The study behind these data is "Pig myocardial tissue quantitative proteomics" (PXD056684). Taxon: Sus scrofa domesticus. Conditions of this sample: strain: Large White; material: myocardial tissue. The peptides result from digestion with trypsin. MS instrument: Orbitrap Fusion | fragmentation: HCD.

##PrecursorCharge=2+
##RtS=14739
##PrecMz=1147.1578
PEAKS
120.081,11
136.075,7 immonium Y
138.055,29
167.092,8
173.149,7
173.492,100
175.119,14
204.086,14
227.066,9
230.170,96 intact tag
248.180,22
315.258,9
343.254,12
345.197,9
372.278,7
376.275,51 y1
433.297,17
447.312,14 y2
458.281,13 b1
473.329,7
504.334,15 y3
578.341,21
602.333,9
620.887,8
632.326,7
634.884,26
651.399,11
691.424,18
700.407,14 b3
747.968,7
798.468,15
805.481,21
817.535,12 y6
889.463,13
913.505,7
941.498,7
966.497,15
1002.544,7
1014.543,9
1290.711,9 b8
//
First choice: [+229.1629]-K[+100.0160]LEVYQSIADLTVGAK[+229.1629], probability 0.40; else anything else, probability 0.60